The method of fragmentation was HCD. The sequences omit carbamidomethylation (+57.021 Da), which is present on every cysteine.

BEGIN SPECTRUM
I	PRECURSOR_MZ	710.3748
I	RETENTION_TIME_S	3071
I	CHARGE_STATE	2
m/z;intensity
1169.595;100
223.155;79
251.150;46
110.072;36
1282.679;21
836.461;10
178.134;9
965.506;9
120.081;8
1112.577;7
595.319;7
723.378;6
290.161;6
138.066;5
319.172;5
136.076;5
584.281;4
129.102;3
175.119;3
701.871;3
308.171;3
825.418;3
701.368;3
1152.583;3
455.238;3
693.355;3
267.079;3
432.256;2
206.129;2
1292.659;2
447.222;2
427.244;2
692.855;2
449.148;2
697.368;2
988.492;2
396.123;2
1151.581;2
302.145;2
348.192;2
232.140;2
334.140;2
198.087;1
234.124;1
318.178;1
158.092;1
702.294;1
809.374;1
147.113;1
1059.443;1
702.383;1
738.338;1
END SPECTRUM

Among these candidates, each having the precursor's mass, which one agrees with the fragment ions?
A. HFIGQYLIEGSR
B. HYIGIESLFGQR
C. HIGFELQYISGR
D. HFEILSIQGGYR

HIGFELQYISGR, option C.

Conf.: 99%
Peak identities:
- 1169.595: y10
- 223.155: a2
- 251.150: b2
- 110.072: imm(H)
- 1282.679: y11
- 836.461: y7
- 965.506: y8
- 120.081: imm(F)
- 1112.577: y9
- 595.319: y5
- 723.378: y6
- 290.161: b3-18
- 319.172: y3
- 136.076: imm(Y)
- 584.281: b5
- 175.119: y1
- 701.871: parent-18(2+) isotope
- 308.171: b3
- 825.418: b7
- 701.368: parent-18(2+)
- 455.238: b4
- 432.256: y4
- 447.222: internal-IGFE
- 427.244: a4
- 697.368: b6
- 988.492: b8
- 1151.581: y10-18
- 302.145: y3-17
- 232.140: y2
- 334.140: internal-GFE
- 158.092: y1-17